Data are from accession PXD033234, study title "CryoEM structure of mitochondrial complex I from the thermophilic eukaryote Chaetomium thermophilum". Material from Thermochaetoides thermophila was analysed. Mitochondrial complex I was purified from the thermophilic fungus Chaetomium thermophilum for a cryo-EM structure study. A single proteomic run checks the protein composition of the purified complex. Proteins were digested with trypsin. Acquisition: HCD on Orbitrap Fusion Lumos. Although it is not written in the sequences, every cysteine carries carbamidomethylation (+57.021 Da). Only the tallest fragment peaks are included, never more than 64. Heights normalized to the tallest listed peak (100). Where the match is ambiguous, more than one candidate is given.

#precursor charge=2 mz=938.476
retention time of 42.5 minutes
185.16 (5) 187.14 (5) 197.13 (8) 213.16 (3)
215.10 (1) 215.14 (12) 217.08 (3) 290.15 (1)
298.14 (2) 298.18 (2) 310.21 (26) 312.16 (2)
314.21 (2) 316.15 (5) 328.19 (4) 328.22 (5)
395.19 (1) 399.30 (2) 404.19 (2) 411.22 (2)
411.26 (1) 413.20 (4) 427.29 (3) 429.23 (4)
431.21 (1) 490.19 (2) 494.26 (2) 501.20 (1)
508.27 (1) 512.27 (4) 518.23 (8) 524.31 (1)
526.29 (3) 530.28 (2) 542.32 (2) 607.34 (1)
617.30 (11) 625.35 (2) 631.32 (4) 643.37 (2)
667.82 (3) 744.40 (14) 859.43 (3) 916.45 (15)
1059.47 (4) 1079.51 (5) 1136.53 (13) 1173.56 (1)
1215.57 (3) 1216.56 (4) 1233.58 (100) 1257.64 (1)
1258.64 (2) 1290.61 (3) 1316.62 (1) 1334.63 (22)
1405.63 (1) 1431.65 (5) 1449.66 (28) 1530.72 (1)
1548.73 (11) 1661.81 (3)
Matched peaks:
  1233.58 y11
  1449.66 y13
  310.21 b3-H2O
  1334.63 y12
  916.45 y8
  744.40 y6
  1136.53 y10
  215.14 b2
  1548.73 y14
  617.30 y11(2+)
  518.23 y4
  197.13 b2-H2O
  1431.65 y13-H2O
  187.14 a2
  1079.51 y9
  328.22 b3
  316.15 VDT internal
  185.16 IV-CO internal
  1216.56 y11-NH3
  328.19 IVD internal
  413.20 VDTP internal
  631.32 y5
  429.23 TIVD internal
  859.43 y7
  1215.57 y11-H2O
  213.16 IV internal
  427.29 b4
  1661.81 y15
  217.08 DT internal
  667.82 y12(2+)
  625.35 b6-H2O
  490.19 PGYGD internal
  298.14 VDT-H2O internal
  399.30 a4
  314.21 TIV internal
  542.32 b5
  643.37 b6
  404.19 y3
  1530.72 y14-H2O
  501.20 y4-NH3
  524.31 b5-H2O
  1316.62 y12-H2O
  215.10 VD internal
  290.15 y2
Peptide call: LTIVDTPGYGDLINNDR (confidence 99%)
Formula: C81H130N22O29
Cleavages seen: 14 of 16
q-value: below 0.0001
Protein: Putative GTP binding protein (CTHT_0001700, G0RZ49)
Protein positions: 94-110
Protein's organism: Chaetomium thermophilum
Measured neutral mass: 1874.937 Da